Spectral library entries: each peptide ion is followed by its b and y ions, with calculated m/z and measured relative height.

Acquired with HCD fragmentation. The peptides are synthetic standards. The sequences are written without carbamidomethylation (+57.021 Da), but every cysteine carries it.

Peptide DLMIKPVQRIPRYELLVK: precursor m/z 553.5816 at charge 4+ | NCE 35
147.113; 98 y1
229.118; 100 b2
246.181; 24 y2
359.265; 2 y3
360.159; 26 b3
472.349; 2 y4
483.290; 2 b12^3+
509.308; 1 y8^2+
537.663; 32 y13^3+
541.313; 2 b9^2+
565.850; 1 y9^2+
580.361; 76 y14^3+
618.056; 76 y15^3+
656.048; 23 b16^3+
661.736; 89 y16^3+
689.071; 7 b17^3+
699.431; 1 y17^3+
707.930; 1 y11^2+
764.455; 1 y6
805.991; 41 y13^2+
870.038; 31 y14^2+
920.556; 3 y7
926.580; 4 y15^2+
927.027; 8 b15^2+
983.569; 9 b16^2+

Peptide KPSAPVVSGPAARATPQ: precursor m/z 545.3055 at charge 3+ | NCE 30
147.076; 22 y1
226.155; 4 b2
241.142; 3 b5^2+
244.129; 100 y2
313.187; 1 b3
340.211; 3 b7^2+
345.177; 4 y3
383.727; 6 b8^2+
384.224; 18 b4
406.225; 51 y8^2+
412.237; 5 b9^2+
434.735; 7 y9^2+
460.764; 3 b10^2+
478.251; 2 y10^2+
481.277; 4 b5
496.282; 2 b11^2+
572.315; 7 y5
580.345; 51 b6
609.851; 8 b13^2+
643.352; 22 y6
645.370; 6 b14^2+
679.414; 31 b7
695.894; 100 b15^2+
714.389; 23 y7
753.407; 2 y16^2+
766.446; 16 b8
811.442; 41 y8
823.467; 32 b9
868.464; 17 y9
955.496; 21 y10
1054.564; 2 y11

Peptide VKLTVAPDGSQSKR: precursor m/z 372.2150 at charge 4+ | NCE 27
175.119; 7 y1
228.171; 2 b2
292.151; 59 y8^3+
303.172; 3 y5^2+
303.214; 2 y2
315.830; 2 y9^3+
331.683; 20 y6^2+
341.255; 1 b3
389.196; 35 y7^2+
390.246; 9 y3
437.723; 100 y8^2+
442.302; 7 b4
473.241; 8 y9^2+
518.305; 6 y4
541.371; 12 b5
605.337; 5 y5
612.408; 3 b6
662.358; 27 y6
777.385; 33 y7

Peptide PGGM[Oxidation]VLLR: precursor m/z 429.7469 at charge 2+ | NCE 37
155.081; 39 b2
175.119; 85 y1
212.103; 27 b3
288.203; 22 y2
359.138; 21 b4
401.287; 38 y3
458.207; 11 b5
500.355; 49 y4
704.412; 25 y6
761.434; 100 y7

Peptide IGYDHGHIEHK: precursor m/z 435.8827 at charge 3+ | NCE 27
147.113; 5 y1
171.113; 5 b2
284.172; 7 y2
413.214; 3 y3
429.222; 19 y7^2+
486.736; 6 y8^2+
526.298; 3 y4
568.268; 16 y9^2+
596.778; 100 y10^2+
663.357; 2 y5
720.379; 5 y6
780.342; 3 b7
857.438; 1 y7

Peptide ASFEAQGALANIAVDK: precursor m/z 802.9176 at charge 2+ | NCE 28
147.113; 5 y1
159.076; 3 b2
262.140; 29 y2
306.145; 9 b3
361.208; 16 y3
432.245; 34 y4
435.187; 37 b4
506.225; 22 b5
545.329; 9 y5
550.309; 3 y11^2+
585.828; 2 y12^2+
634.283; 12 b6
650.349; 1 y13^2+
659.372; 21 y6
691.305; 6 b7
723.883; 5 y14^2+
730.409; 39 y7
762.342; 8 b8
843.493; 37 y8
875.426; 5 b9
914.531; 22 y9
946.463; 3 b10
971.552; 100 y10
1060.506; 2 b11
1099.611; 42 y11
1170.648; 40 y12
1173.590; 4 b12
1244.627; 2 b13
1299.690; 9 y13